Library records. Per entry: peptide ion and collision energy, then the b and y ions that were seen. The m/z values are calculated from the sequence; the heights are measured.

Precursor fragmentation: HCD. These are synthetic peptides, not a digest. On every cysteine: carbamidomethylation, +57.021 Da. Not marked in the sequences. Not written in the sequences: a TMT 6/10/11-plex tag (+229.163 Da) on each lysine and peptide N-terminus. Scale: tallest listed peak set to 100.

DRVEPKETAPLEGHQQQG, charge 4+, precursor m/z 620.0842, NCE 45
204.098   22 "y(2)"
251.153   74 "b(2)++"
300.687   16 "b(3)++"
332.156   6 "y(3)"
345.197   68 "b(1)"
365.208   97 "b(4)++"
395.245   10 "b(6)+++"
438.259   62 "b(7)+++"
471.942   90 "b(8)+++"
495.621   100 "b(9)+++"
501.298   35 "b(2)"
527.972   97 "b(10)+++"
551.292   12 "y(13)+++"
565.666   49 "b(11)+++"
592.364   16 "b(6)++"
600.367   16 "b(3)"
608.680   58 "b(12)+++"
627.688   64 "b(13)+++"
656.885   58 "b(7)++"
707.409   65 "b(8)++"
742.927   94 "b(9)++"
791.454   20 "b(10)++"
826.462   16 "b(5)"
847.996   16 "b(11)++"
912.517   17 "b(12)++"
941.028   13 "b(13)++"

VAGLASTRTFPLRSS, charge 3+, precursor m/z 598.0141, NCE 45
106.050   9 "y(1)"
193.082   13 "y(2)"
280.164   6 "y(5)++"
329.239   41 "b(1)"
349.183   10 "y(3)"
400.276   27 "b(2)"
457.297   100 "b(3)"
462.267   9 "y(4)"
493.303   18 "b(8)++"
532.796   2 "y(9)++"
543.827   24 "b(9)++"
559.320   51 "y(5)"
570.381   78 "b(4)"
576.312   2 "y(10)++"
611.831   2 "y(11)++"
617.361   30 "b(10)++"
641.418   35 "b(5)"
665.888   6 "b(11)++"
696.883   3 "y(13)++"
706.388   19 "y(6)"
722.430   7 "b(12)++"
728.450   11 "b(6)"
732.402   8 "y(14)++"
807.436   21 "y(7)"
829.498   4 "b(7)"

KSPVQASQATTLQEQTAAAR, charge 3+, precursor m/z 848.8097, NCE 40
175.119   37 "y(1)"
246.156   7 "y(2)"
294.218   8 "b(1)++"
317.193   7 "y(3)"
337.734   28 "b(2)++"
386.260   6 "b(3)++"
388.230   12 "y(4)"
435.794   47 "b(4)++"
489.278   12 "y(5)"
499.824   100 "b(5)++"
535.342   44 "b(6)++"
578.858   44 "b(7)++"
587.428   13 "b(1)"
617.337   26 "y(6)"
642.887   45 "b(8)++"
674.460   19 "b(2)"
678.406   21 "b(9)++"
728.930   7 "b(10)++"
746.379   27 "y(7)"
779.454   4 "b(11)++"
870.581   21 "b(4)"
874.438   31 "y(8)"
987.522   27 "y(9)"
998.640   19 "b(5)"
1069.677   10 "b(6)"
1088.569   27 "y(10)"
1156.709   8 "b(7)"
1189.617   33 "y(11)"
1260.654   27 "y(12)"
1355.805   3 "b(9)"
1388.713   9 "y(13)"
1475.745   9 "y(14)"
1546.782   7 "y(15)"
1674.841   4 "y(16)"

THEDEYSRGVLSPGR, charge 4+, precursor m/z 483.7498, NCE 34
165.100   11 "y(3)++"
175.119   100 "y(1)"
208.616   4 "y(4)++"
232.140   13 "y(2)"
234.642   35 "b(2)++"
299.163   21 "b(3)++"
329.193   51 "y(3)"
331.218   61 "b(1)"
356.677   45 "b(4)++"
416.225   40 "y(4)"
421.198   15 "b(5)++"
421.254   4 "y(8)++"
435.540   4 "b(9)+++"
464.770   18 "y(9)++"
468.277   74 "b(2)"
502.730   4 "b(6)++"
529.309   38 "y(5)"
546.301   56 "y(10)++"
597.319   8 "b(3)"
610.823   60 "y(11)++"
652.807   5 "b(9)++"
668.336   74 "y(12)++"
685.399   25 "y(7)"
702.341   20 "b(10)++"
712.346   14 "b(4)"
732.857   30 "y(13)++"
758.883   8 "b(11)++"
802.399   8 "b(12)++"
841.389   9 "b(5)"

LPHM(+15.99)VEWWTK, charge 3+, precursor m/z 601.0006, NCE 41
289.187   100 "b(3)++"
343.254   46 "b(1)"
362.704   65 "b(4)++"
376.276   34 "y(1)"
412.239   11 "b(5)++"
440.307   27 "b(2)"
476.760   10 "b(6)++"
477.323   52 "y(2)"
577.366   33 "b(3)"
663.403   35 "y(3)"
724.401   2 "b(4)"
823.470   1 "b(5)"
849.482   14 "y(4)"
952.512   1 "b(6)"
978.525   8 "y(5)"
1077.593   2 "y(6)"

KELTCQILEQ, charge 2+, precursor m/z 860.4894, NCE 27
147.076   11 "y(1)"
276.119   4 "y(2)"
389.203   4 "y(3)"
502.287   1 "y(4)"
545.820   2 "b(5)++"
587.428   3 "b(1)"
609.849   36 "b(6)++"
666.391   75 "b(7)++"
716.471   2 "b(2)"
722.934   74 "b(8)++"
787.455   100 "b(9)++"
829.555   3 "b(3)"
930.602   2 "b(4)"
1090.633   1 "b(5)"
1218.692   4 "b(6)"
1331.776   5 "b(7)"
1444.860   4 "b(8)"
1573.902   1 "b(9)"

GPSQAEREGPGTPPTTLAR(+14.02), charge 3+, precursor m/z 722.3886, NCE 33
189.135   43 "y(1)"
287.192   17 "b(1)"
336.706   3 "y(6)++"
385.232   30 "y(7)++"
471.276   4 "b(3)"
478.262   14 "b(7)++"
512.793   10 "y(10)++"
541.304   4 "y(11)++"
542.783   32 "b(8)++"
571.294   11 "b(9)++"
599.335   12 "b(4)"
648.331   13 "b(11)++"
670.372   12 "b(5)"
672.404   9 "y(6)"
683.875   100 "y(13)++"
698.855   100 "b(12)++"
769.457   61 "y(7)"
783.915   12 "y(15)++"
799.415   32 "b(6)"
846.431   17 "b(15)++"
847.945   8 "y(16)++"
870.504   8 "y(8)"
896.955   37 "b(16)++"
927.526   9 "y(9)"
939.987   44 "y(18)++"
953.497   30 "b(17)++"
989.016   43 "b(18)++"
1024.579   12 "y(10)"
1081.600   30 "y(11)"
1210.643   10 "y(12)"

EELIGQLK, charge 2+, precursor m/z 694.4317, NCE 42
359.213   51 "b(1)"
376.276   52 "y(1)"
488.255   100 "b(2)"
489.360   24 "y(2)"
601.339   59 "b(3)"
617.418   7 "y(3)"
674.440   33 "y(4)"
714.424   21 "b(4)"
771.445   13 "b(5)"
787.524   12 "y(5)"
899.504   14 "b(6)"
900.608   3 "y(6)"
1012.588   4 "b(7)"
1029.651   3 "y(7)"

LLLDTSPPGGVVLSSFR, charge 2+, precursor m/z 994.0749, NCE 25
175.119   10 "y(1)"
322.187   2 "y(2)"
343.254   37 "b(1)"
409.219   4 "y(3)"
456.338   41 "b(2)"
496.251   7 "y(4)"
558.314   4 "y(11)++"
569.422   38 "b(3)"
609.336   5 "y(5)"
684.449   100 "b(4)"
785.497   31 "b(5)"
807.472   2 "y(7)"
822.951   1 "y(16)++"
864.494   3 "y(8)"
872.529   86 "b(6)"
921.515   2 "y(9)"
969.582   3 "b(7)"
1018.568   11 "y(10)"
1115.621   92 "y(11)"
1202.653   28 "y(12)"
1279.746   5 "b(11)"
1303.700   69 "y(13)"
1378.814   6 "b(12)"
1418.727   28 "y(14)"
1491.898   4 "b(13)"
1531.812   19 "y(15)"
1578.930   2 "b(14)"
1644.896   16 "y(16)"
1813.031   2 "b(16)"

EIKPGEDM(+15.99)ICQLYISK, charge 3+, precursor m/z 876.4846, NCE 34
359.213   16 "b(1)"
376.276   25 "y(1)"
415.281   20 "b(3)++"
463.308   76 "y(2)"
472.297   9 "b(2)"
492.318   3 "b(5)++"
556.839   12 "b(6)++"
576.392   53 "y(3)"
614.353   100 "b(7)++"
687.871   20 "b(8)++"
739.455   71 "y(4)"
744.413   11 "b(9)++"
824.428   14 "b(10)++"
829.555   20 "b(3)"
852.539   26 "y(5)"
888.457   20 "b(11)++"
944.999   13 "b(12)++"
980.598   12 "y(6)"
1026.531   4 "b(13)++"
1112.672   2 "b(6)"
1140.628   11 "y(7)"
1227.698   5 "b(7)"
1253.713   2 "y(8)"
1400.748   1 "y(9)"

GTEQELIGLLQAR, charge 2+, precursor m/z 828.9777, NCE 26
175.119   48 "y(1)"
246.156   9 "y(2)"
287.192   23 "b(1)"
374.215   12 "y(3)"
388.239   15 "b(2)"
487.299   22 "y(4)"
517.282   69 "b(3)"
600.383   13 "y(5)"
645.341   36 "b(4)"
657.404   65 "y(6)"
770.488   26 "y(7)"
774.383   58 "b(5)"
883.572   59 "y(8)"
887.467   59 "b(6)"
1000.551   100 "b(7)"
1012.615   26 "y(9)"
1057.573   48 "b(8)"
1140.674   57 "y(10)"
1170.657   53 "b(9)"
1269.716   17 "y(11)"
1283.741   37 "b(10)"
1370.764   12 "y(12)"
1411.799   21 "b(11)"
1482.837   38 "b(12)"